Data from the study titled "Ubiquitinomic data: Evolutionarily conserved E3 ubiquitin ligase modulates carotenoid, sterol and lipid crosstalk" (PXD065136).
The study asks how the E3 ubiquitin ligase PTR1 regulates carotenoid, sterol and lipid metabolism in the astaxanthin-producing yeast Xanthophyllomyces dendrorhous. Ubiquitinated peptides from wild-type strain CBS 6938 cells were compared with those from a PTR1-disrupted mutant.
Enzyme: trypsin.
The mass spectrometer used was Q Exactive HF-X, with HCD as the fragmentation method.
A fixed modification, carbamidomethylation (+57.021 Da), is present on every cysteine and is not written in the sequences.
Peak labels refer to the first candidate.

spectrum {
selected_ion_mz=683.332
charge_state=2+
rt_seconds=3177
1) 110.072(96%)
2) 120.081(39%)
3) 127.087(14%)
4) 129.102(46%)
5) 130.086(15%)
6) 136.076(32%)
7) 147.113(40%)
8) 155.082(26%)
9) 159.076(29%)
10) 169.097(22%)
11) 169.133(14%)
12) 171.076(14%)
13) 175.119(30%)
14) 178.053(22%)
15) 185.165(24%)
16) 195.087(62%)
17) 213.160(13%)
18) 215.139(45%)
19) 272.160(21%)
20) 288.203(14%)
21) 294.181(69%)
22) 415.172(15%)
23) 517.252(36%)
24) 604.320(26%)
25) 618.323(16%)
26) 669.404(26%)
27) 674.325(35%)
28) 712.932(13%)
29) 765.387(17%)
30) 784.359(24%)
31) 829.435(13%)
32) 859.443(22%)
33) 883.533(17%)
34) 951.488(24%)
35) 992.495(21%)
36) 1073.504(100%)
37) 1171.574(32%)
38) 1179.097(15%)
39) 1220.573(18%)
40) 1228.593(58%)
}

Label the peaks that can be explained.
y1 +R 175.119, y6 618.323, y7 +F 765.387, y9 +SV 951.488, y11 +GY 1171.574, y12 +G 1228.593, b2 +HG 195.087, b4 +GY 415.172, precursor-H2O²⁺ 674.325, imm H 110.072, imm F 120.081, imm Y 136.076

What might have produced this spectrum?
1. HGGYSVFTGVGER | 99%